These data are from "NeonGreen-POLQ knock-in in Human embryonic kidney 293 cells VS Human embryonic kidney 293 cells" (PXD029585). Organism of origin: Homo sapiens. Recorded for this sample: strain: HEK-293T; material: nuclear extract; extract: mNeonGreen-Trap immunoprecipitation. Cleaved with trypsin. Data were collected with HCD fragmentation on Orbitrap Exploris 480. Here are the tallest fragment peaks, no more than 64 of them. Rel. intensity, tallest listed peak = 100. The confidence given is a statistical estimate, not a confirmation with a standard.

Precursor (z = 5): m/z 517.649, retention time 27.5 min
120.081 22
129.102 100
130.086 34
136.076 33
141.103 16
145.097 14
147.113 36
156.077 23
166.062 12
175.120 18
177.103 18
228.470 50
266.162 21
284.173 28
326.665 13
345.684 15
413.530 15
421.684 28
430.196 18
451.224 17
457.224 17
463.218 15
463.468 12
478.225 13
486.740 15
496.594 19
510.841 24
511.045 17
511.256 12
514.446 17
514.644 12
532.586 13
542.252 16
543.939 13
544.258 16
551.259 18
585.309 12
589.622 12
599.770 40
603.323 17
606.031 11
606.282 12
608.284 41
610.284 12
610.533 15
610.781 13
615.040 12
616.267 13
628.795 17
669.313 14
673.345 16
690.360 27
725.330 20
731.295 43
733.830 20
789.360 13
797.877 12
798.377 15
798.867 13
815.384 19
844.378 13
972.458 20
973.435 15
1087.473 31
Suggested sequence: KDTERNDIQDLHEYHSGYVHK
Certainty: 0.90
Modifications: none
Molecular formula: C111H166N34O38
Backbone bonds with an ion: 9 of 20
Organism: Homo sapiens
Precursor neutral mass: 2583.209 Da
Stretches of unproven order: K1-D7, Q9-D10, H12-E13, Y14-H15, G17-V19
Fragment matches: 129.10 y1-H2O, 130.09 y1-NH3, 136.08 Imm-Y, 147.11 y1, 266.16 y2-H2O, 284.17 y2, 345.68 y6^2, 421.68 b7-NH3^2, 430.20 b7^2, 457.22 y11^3, 478.23 b8-NH3^2, 486.74 b8^2, 542.25 b9-NH3^2, 551.26 y9-H2O^2, 599.77 b10-NH3^2, 603.32 y5, 608.28 b10^2, 628.80 y10^2, 690.36 y6, 733.83 y12-H2O^2, 789.36 b13-NH3^2, 797.88 b13^2, 798.38 y13-NH3^2, 972.46 b8, 973.44 y8-NH3